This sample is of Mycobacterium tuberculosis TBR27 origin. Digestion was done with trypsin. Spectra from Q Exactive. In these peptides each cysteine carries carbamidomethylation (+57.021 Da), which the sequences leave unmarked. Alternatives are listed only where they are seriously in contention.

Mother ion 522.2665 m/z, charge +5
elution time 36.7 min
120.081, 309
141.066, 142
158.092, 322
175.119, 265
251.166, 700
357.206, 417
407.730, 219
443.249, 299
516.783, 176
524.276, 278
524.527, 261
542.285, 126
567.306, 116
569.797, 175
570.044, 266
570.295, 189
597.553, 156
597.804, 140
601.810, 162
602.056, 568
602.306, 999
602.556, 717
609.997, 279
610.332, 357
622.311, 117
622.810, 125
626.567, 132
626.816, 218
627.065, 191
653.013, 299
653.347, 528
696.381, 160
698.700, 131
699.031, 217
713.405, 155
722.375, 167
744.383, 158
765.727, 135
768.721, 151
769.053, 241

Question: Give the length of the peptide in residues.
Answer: It contains 24 residues.

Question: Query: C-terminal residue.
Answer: R = arginine.

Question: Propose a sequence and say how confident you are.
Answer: NAQEAHEAIRPAGETFATPDAVRR
ID confidence: 0.99

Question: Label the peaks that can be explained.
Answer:
251.166,y4++
653.347,y18+++ M+1
357.206,y6++
610.332,y17+++ M+1
158.092,a2
120.081,imm. F
653.013,y18+++
443.249,y8++
609.997,y17+++
175.119,y1
407.730,y7++
699.031,y19+++ M+1
516.783,y9++
722.375,y20+++
696.381,y6-NH3
744.383,y14++
713.405,y6
698.700,y19+++
567.306,y10++

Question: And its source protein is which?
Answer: DNA topoisomerase 1 (topA, P9WG49), residues 384 to 407.

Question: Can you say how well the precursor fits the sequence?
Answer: Compared with the calculated m/z (522.2663), the error amounts to +0.4 ppm.